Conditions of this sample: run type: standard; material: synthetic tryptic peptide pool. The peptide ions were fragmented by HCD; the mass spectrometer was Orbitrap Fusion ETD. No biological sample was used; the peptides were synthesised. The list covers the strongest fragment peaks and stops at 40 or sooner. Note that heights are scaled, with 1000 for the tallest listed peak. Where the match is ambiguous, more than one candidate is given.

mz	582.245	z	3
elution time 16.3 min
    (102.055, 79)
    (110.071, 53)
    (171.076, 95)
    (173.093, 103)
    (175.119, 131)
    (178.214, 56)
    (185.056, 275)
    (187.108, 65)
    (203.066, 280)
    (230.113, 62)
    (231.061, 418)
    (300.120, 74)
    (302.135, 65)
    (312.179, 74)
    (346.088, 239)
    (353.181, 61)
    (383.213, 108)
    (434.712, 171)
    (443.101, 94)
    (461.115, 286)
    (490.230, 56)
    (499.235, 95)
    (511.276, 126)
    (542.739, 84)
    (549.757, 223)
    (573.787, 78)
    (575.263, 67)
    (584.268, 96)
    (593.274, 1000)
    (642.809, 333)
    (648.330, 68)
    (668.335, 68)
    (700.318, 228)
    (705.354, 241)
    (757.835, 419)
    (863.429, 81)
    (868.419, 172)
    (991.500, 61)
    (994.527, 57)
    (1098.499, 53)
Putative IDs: {"DDDDVSTEYGHQAHR": "99%"}
Modified residues: none
Chemical formula: C70H101N23O30
Share of listed intensity explained: 82%
Bond coverage: 13 of 14
Annotated peaks: {"immonium E": 102.055, "immonium H": 110.071, "y_1": 175.119, "internal VS": 187.108, "a_2": 203.066, "b_2": 231.061, "internal DVS": 302.135, "y_2": 312.179, "b_3": 346.088, "y_6++": 353.181, "y_3": 383.213, "y_7++": 434.712, "b_4-H2O": 443.101, "b_4": 461.115, "y_8-H2O++": 490.230, "y_8++": 499.235, "y_4": 511.276, "y_9++": 549.757, "y_10-H2O++": 584.268, "y_10++": 593.274, "y_11++": 642.809, "y_5": 648.330, "y_12++": 700.318, "y_6": 705.354, "y_13++": 757.835, "y_7": 868.419, "y_9": 1098.499}